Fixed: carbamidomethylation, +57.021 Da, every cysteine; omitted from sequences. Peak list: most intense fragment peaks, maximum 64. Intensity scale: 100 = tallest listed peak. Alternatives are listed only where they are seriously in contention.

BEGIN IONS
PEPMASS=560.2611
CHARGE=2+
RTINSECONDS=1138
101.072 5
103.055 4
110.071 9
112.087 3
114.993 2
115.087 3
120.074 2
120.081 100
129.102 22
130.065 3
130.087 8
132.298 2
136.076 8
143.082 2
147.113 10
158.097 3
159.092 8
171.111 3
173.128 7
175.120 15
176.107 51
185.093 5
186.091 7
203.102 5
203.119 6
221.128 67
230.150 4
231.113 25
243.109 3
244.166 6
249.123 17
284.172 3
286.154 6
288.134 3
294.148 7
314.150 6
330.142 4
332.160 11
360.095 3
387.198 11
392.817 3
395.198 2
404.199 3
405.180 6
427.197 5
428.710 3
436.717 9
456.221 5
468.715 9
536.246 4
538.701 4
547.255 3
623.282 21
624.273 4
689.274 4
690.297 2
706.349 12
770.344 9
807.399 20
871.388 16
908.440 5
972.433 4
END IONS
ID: FTTFSNQM[Oxidation]K
Est. probability: 99%
Not ruled out: none in contention
Mods: oxidation on M8; Precursor mass error: +0.9 ppm; Matched intensity: 63%; Cleavages seen: 7 of 8; Order not fixed by the main ion series: N6-Q7
Peak labels: 101.072 imm Q, 120.081 imm F, 129.102 y1-H2O, 130.087 y1-NH3, 147.113 y1, 185.093 int. TT-H2O, 203.102 int. TT, 221.128 a2, 230.150 y2-CH4SO, 231.113 b2-H2O, 243.109 int. NQ, 249.123 b2, 294.148 y2, 330.142 int. SNQ, 332.160 b3-H2O, 405.180 y3-NH3, 427.197 y7-H2O 2+, 536.246 y4, 623.282 y5, 706.349 y6-CH4SO, 770.344 y6, 807.399 y7-CH4SO, 871.388 y7, 908.440 y8-CH4SO, 972.433 y8

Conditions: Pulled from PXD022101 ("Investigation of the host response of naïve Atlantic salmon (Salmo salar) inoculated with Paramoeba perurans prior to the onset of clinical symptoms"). The sample analysed here came from Salmo salar. Sample conditions: material: blood serum. Digestion was done with trypsin. How were the spectra acquired? On Q Exactive, using HCD.